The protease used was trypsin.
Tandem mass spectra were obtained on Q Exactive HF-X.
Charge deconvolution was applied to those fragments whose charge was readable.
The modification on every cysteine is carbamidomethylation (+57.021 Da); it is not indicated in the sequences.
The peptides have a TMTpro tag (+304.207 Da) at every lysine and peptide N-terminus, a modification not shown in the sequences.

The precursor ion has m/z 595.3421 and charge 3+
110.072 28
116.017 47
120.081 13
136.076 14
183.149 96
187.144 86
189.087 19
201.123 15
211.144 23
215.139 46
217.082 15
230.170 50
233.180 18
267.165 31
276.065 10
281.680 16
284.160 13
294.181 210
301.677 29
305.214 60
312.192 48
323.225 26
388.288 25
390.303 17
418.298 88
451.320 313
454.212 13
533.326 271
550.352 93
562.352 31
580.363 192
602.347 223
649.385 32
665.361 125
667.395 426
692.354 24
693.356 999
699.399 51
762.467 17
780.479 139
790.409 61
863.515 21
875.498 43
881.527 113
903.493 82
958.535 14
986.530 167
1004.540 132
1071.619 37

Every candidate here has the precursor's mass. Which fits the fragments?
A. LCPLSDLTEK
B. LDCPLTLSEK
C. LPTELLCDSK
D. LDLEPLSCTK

B
Totals of matched b and y ions: 4 for A, 11 for B, 2 for C and 3 for D.

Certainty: confident, 99%
Identified fragments:
183.149 int PL-CO
187.144 int LT-CO
189.087 int SE-CO
201.123 int LS
211.144 int PL
215.139 int LT
217.082 int SE
276.065 int DC
281.680 y(2)-H2O++
294.181 int PLT-H2O
305.214 intact tag
312.192 int PLT
390.303 a(1)+
418.298 b(1)+
451.320 y(1)+
533.326 b(2)+
562.352 y(2)-H2O+
580.363 y(2)+
649.385 y(3)-H2O+
665.361 a(3)+
667.395 y(3)+
693.356 b(3)+
762.467 y(4)-H2O+
780.479 y(4)+
790.409 b(4)+
863.515 y(5)-H2O+
875.498 a(5)+
881.527 y(5)+
903.493 b(5)+
986.530 b(6)-H2O+
1004.540 b(6)+